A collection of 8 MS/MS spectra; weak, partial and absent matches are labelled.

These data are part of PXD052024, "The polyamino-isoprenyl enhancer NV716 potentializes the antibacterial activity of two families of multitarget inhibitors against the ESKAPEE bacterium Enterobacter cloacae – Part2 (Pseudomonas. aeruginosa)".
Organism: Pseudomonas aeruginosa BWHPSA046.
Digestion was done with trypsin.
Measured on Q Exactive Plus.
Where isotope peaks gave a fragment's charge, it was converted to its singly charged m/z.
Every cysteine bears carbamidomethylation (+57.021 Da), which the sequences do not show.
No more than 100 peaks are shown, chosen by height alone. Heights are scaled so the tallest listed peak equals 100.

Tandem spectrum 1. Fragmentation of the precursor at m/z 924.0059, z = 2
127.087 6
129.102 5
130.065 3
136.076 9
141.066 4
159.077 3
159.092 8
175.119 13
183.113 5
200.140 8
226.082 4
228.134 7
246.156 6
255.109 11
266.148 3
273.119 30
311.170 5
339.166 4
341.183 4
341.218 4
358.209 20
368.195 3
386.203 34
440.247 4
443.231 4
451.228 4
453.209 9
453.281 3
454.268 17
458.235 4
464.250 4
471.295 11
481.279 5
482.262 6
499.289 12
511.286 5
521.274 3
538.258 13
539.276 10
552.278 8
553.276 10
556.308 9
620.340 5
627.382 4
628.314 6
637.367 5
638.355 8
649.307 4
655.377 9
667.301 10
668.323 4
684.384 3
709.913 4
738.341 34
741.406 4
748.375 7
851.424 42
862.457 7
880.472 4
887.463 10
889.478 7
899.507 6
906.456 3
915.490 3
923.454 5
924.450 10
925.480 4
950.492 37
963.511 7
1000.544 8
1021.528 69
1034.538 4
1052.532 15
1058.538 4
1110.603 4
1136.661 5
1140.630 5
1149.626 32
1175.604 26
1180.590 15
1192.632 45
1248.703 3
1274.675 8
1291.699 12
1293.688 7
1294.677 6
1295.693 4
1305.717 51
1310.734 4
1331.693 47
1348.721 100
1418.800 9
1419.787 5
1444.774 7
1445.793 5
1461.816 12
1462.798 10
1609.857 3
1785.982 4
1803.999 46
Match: GTNLLGVK[Carbamyl]AVIAESFER
Probability correct: 90%
PTMs: carbamylation on K8
Bonds covered: 14 of 16
Peak annotations:
m/z 141.066: b2-H2O
m/z 159.077: b2
m/z 175.119: y1
m/z 200.140: int. NL-CO
m/z 228.134: int. NL
m/z 255.109: b3-H2O
m/z 273.119: b3
m/z 341.218: int. NLL
m/z 358.209: a4
m/z 368.195: b4-H2O
m/z 386.203: b4
m/z 451.228: y3
m/z 471.295: a5
m/z 481.279: b5-H2O
m/z 482.262: b5-NH3
m/z 499.289: b5
m/z 538.258: y4
m/z 556.308: b6
m/z 627.382: a7
m/z 637.367: b7-H2O
m/z 638.355: b7-NH3
m/z 655.377: b7
m/z 667.301: y5
m/z 738.341: y6
m/z 851.424: y7
m/z 915.490: prec-NH3^2
m/z 950.492: y8
m/z 1021.528: y9
m/z 1175.604: y10-NH3
m/z 1192.632: y10
m/z 1274.675: y11-NH3
m/z 1291.699: y11
m/z 1331.693: y12-NH3
m/z 1348.721: y12
m/z 1444.774: y13-NH3
m/z 1461.816: y13

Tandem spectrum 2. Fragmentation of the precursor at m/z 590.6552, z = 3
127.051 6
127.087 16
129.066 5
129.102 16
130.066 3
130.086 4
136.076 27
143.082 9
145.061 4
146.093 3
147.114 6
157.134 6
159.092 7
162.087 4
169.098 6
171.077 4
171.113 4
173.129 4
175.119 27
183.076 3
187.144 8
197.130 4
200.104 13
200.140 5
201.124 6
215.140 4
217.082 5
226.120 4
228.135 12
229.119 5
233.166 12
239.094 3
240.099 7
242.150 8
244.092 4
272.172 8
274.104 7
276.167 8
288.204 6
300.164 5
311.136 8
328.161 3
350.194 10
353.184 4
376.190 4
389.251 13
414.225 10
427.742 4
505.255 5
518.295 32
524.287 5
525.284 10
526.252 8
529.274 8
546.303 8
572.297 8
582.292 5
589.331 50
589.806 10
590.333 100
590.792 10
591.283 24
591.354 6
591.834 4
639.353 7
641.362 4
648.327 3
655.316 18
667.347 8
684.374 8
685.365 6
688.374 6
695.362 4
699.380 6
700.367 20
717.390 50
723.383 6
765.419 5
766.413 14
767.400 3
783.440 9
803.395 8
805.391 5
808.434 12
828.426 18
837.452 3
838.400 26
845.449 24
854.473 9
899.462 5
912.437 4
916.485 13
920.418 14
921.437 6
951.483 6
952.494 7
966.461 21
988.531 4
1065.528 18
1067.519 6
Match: AALQK[Carbamyl]EVAAQQAELTR
Probability correct: 75%
Peak annotations:
m/z 143.082: b2
m/z 175.119: y1
m/z 242.150: int. VAA
m/z 276.167: y2
m/z 328.161: int. AQQ
m/z 350.194: y6-H2O^2
m/z 389.251: y3
m/z 414.225: y7-H2O^2
m/z 427.742: b8^2
m/z 518.295: y4
m/z 667.347: b6-NH3
m/z 684.374: b6
m/z 685.365: y12-NH3^2
m/z 699.380: y6-H2O
m/z 700.367: y6-NH3
m/z 717.390: y6
m/z 765.419: b7-H2O
m/z 766.413: b7-NH3
m/z 783.440: b7
m/z 828.426: y7-NH3
m/z 837.452: b8-NH3
m/z 845.449: y7
m/z 854.473: b8
m/z 899.462: y8-NH3
m/z 916.485: y8

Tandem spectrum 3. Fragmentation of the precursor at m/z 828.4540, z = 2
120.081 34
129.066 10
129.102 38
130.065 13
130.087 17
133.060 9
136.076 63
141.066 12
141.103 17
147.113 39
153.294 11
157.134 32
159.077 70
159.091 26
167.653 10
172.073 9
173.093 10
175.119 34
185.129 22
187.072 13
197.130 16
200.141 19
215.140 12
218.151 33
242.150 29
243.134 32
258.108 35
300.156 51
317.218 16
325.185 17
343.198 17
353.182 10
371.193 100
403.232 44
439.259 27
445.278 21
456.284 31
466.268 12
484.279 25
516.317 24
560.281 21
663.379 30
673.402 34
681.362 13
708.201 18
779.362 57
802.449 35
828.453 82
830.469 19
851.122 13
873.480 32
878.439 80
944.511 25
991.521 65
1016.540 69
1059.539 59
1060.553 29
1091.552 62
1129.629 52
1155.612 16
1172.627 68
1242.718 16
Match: LAGELLDAAEGK[Carbamyl]GAAVK
Probability correct: 90%
PTMs: carbamylation on K12
Bonds covered: 12 of 16
Peak annotations:
m/z 129.102: y1-H2O
m/z 130.087: y1-NH3
m/z 147.113: y1
m/z 157.134: a2
m/z 185.129: b2
m/z 242.150: b3
m/z 258.108: int. AGE
m/z 300.156: int. GEL
m/z 317.218: y3
m/z 343.198: a4
m/z 353.182: b4-H2O
m/z 371.193: b4
m/z 445.278: y5
m/z 456.284: a5
m/z 466.268: b5-H2O
m/z 484.279: b5
m/z 673.402: y7
m/z 802.449: y8
m/z 828.453: prec^2
m/z 873.480: y9
m/z 944.511: y10
m/z 1059.539: y11
m/z 1155.612: y12-NH3
m/z 1172.627: y12

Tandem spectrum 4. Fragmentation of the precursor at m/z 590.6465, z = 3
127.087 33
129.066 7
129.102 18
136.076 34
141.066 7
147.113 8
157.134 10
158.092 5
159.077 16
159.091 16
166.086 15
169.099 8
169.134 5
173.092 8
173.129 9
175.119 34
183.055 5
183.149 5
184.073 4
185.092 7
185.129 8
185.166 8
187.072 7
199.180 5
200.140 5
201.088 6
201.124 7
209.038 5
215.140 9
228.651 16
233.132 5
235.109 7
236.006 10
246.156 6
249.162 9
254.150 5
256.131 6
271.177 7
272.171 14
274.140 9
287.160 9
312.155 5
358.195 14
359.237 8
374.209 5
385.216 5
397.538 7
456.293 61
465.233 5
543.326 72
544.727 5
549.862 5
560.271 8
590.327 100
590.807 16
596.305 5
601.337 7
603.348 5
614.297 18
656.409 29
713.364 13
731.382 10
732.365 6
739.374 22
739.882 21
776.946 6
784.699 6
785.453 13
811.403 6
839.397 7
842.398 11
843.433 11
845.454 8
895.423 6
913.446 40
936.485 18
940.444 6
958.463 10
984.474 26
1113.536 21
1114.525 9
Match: ALYHEVEAAELSPALR as its M+1 isotope
Probability correct: 99%
PTMs: none
Bonds covered: 11 of 15
Peak annotations:
m/z 136.076: Y immonium
m/z 157.134: a2
m/z 158.092: y1-NH3
m/z 169.099: int. PA
m/z 173.092: int. EA-CO
m/z 173.129: int. LS-CO
m/z 175.119: y1
m/z 185.092: int. SP
m/z 185.129: b2
m/z 201.088: int. EA
m/z 201.124: int. LS
m/z 228.651: y4^2
m/z 256.131: int. SPA
m/z 271.177: y2-NH3
m/z 272.171: y5^2
m/z 359.237: y3
m/z 456.293: y4
m/z 543.326: y5
m/z 614.297: b5
m/z 656.409: y6
m/z 713.364: b6
m/z 732.365: b14-H2O^2
m/z 785.453: y7
m/z 842.398: b7
m/z 895.423: b8-H2O
m/z 913.446: b8
m/z 984.474: b9
m/z 1113.536: b10

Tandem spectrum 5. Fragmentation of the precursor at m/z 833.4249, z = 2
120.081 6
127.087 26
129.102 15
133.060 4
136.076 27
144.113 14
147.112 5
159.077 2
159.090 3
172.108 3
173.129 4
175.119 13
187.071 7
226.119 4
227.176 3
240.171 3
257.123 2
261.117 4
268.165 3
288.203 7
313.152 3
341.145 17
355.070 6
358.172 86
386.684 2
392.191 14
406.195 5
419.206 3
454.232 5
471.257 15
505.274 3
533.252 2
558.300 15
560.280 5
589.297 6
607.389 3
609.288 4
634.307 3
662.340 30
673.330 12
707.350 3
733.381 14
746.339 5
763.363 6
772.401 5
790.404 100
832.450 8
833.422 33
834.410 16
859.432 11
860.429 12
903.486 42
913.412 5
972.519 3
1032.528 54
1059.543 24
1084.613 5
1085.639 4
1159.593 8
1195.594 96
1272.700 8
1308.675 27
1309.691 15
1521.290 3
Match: DAK[Carbamyl]LYEIGAGTSEIR
Probability correct: 90%
PTMs: carbamylation on K3
Bonds covered: 10 of 14
Peak annotations:
m/z 136.076: Y immonium
m/z 159.077: a2
m/z 175.119: y1
m/z 187.071: b2
m/z 288.203: y2
m/z 341.145: b3-NH3
m/z 358.172: b3
m/z 406.195: int. LYE
m/z 454.232: b4-NH3
m/z 471.257: b4
m/z 589.297: y11-H2O^2
m/z 662.340: y6
m/z 733.381: y7
m/z 746.339: b6-NH3
m/z 763.363: b6
m/z 772.401: y8-H2O
m/z 790.404: y8
m/z 833.422: prec^2
m/z 903.486: y9
m/z 1032.528: y10
m/z 1195.594: y11
m/z 1308.675: y12

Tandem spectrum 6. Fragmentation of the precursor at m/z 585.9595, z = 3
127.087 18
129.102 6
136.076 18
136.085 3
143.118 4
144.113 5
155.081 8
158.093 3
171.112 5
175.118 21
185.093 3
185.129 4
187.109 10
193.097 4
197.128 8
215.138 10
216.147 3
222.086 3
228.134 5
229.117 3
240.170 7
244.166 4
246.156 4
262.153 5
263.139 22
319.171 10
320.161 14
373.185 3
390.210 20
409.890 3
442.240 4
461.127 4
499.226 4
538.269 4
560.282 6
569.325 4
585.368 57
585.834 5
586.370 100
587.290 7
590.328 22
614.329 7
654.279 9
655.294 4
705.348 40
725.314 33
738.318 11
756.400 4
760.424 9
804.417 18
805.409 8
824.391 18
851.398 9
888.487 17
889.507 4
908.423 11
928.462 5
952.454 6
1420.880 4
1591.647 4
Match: [Carbamyl]-SSEHAVAVQVDSLAGSR
Probability correct: 70%
Peak annotations:
m/z 143.118: int. AV-CO
m/z 158.093: y1-NH3
m/z 171.112: int. AV
m/z 175.118: y1
m/z 185.129: int. LA
m/z 228.134: int. VQ
m/z 262.153: y2
m/z 319.171: y3
m/z 373.185: y4-NH3
m/z 390.210: y4
m/z 590.328: y6
m/z 654.279: b6
m/z 705.348: y7
m/z 725.314: b7
m/z 804.417: y8
m/z 824.391: b8
m/z 952.454: b9

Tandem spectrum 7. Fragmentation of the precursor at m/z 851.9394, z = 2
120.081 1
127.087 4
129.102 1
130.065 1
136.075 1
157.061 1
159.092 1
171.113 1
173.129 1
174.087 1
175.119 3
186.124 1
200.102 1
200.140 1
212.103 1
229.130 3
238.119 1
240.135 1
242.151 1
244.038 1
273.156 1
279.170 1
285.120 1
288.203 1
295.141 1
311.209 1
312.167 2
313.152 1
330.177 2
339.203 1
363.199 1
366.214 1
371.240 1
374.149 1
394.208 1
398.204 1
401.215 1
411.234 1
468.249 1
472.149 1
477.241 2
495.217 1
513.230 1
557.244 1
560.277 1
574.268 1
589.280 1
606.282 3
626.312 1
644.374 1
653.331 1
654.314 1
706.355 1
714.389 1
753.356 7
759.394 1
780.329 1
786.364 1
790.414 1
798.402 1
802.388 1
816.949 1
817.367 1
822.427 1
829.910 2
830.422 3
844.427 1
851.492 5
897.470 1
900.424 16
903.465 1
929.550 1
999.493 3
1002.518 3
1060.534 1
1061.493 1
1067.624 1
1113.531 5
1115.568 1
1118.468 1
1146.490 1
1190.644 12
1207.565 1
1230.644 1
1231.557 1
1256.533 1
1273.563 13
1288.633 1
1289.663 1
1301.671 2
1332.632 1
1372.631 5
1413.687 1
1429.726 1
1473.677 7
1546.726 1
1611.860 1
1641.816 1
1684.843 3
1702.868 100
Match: [Formyl]-QQLDLYVCQRPVR
Probability correct: 40%
Peak annotations:
m/z 136.075: Y immonium
m/z 157.061: b1
m/z 175.119: y1
m/z 285.120: b2
m/z 371.240: y3
m/z 398.204: b3
m/z 495.217: b4-H2O
m/z 513.230: b4
m/z 626.312: b5
m/z 653.331: y10^2
m/z 706.355: b11-H2O^2
m/z 798.402: y6-NH3
m/z 897.470: y7-NH3
m/z 1060.534: y8-NH3
m/z 1190.644: y9
m/z 1288.633: y10-NH3
m/z 1332.632: b10
m/z 1702.868: prec

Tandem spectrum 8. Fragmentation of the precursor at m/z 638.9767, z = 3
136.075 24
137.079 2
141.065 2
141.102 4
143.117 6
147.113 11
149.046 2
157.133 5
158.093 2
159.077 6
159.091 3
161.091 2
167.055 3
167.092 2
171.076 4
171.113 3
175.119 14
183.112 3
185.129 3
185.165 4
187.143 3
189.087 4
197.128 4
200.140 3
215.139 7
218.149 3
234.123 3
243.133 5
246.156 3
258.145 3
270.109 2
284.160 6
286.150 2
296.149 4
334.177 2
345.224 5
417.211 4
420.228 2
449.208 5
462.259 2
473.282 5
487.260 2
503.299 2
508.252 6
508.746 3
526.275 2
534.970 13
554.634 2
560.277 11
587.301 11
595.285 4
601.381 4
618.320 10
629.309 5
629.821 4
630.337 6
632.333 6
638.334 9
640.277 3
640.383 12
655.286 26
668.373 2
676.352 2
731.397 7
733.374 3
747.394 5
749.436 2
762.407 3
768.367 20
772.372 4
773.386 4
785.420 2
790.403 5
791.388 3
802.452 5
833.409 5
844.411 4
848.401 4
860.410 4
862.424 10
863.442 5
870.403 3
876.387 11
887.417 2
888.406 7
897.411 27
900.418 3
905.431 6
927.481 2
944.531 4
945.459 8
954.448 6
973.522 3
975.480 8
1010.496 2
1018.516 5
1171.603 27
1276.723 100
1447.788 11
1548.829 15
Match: ALDHAM[Oxidation]IELDGTENK[Carbamyl]AK
Probability correct: 90%
PTMs: oxidation on M6 and carbamylation on K15
Bonds covered: 12 of 16
Peak annotations:
m/z 147.113: y1
m/z 157.133: a2
m/z 185.129: b2
m/z 200.140: y2-H2O
m/z 218.149: y2
m/z 449.208: b8^2
m/z 503.299: y4
m/z 508.252: b5
m/z 632.333: y5
m/z 655.286: b6
m/z 733.374: y6
m/z 768.367: b7
m/z 773.386: y7-NH3
m/z 790.403: y7
m/z 833.409: b8-CH4SO
m/z 876.387: b16-NH3^2
m/z 887.417: y8-H2O
m/z 888.406: y8-NH3
m/z 897.411: b8
m/z 905.431: y8
m/z 1010.496: b9
m/z 1018.516: y9